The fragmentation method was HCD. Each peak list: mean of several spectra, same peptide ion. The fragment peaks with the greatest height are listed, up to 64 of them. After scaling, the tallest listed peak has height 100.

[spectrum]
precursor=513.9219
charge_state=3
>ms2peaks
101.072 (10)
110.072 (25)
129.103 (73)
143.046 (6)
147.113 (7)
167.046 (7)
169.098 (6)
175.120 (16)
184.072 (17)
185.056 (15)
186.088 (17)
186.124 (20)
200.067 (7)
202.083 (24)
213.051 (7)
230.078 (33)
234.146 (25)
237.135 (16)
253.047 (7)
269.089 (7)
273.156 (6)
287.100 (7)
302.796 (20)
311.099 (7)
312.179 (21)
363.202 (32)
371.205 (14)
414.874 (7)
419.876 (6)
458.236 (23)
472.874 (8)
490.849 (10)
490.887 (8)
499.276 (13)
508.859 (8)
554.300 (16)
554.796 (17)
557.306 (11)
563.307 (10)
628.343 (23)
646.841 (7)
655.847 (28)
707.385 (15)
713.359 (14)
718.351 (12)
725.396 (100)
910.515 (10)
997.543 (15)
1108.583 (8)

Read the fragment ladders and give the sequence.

A neutral mass of 1538.744 Da follows from the precursor at m/z 513.9219 with charge 3+.

y series, C-terminal residue first, counted from water plus a proton (19.018):
y1 147.113: +128.095 = K
y2 234.146: +87.033 = S
y3 371.205: +137.059 = H
y4 458.236: +87.031 = S
y5 557.306: +99.070 = V
y6 628.343: +71.037 = A
y7 725.396: +97.053 = P
y9 910.515: +185.119 = a gap that could be G + K
y10 997.543: +87.028 = S
How far from the last y ion to MH+? 542.21 = unidentified residues

Reading from the N-terminal end, the b series starts at a proton (1.007):
b2 230.078: +229.071 = a gap that could be D + N
b3 287.100: +57.022 = G

Across the two ladders, b 287.100 to the complement of y 997.543: 256.12 = a gap consistent with Q + Q

These singly charged ions give only part of the sequence: <gap 229.071>G<gap 256.12>S<gap 185.119>PAVSHSK.

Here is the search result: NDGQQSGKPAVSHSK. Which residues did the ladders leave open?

The gap of 229.071 is ND, calculated 229.070.
The gap of 256.12 is QQ, calculated 256.117.
The gap of 185.119 is GK, calculated 185.116.
Whole peptide: calculated 1538.744 Da, measured 1538.744.

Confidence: 0.99
Annotation: immonium Q (101.072), immonium H (110.072), y1-H2O+ (129.103), y1+ (147.113), PA internal (169.098), GQ internal (186.088), GK internal (186.124), a2+ (202.083), b2-NH3+ (213.051), b2+ (230.078), y2+ (234.146), b3-H2O+ (269.089), SGK internal (273.156), b3+ (287.100), y7++ (363.202), y3+ (371.205), y4+ (458.236), y10++ (499.276), y11-H2O++ (554.300), y11-NH3++ (554.796), y5+ (557.306), y11++ (563.307), y6+ (628.343), y13-H2O++ (646.841), y13++ (655.847), y7-H2O+ (707.385), y14++ (713.359), y7+ (725.396), y9+ (910.515), y10+ (997.543), y11-NH3+ (1108.583)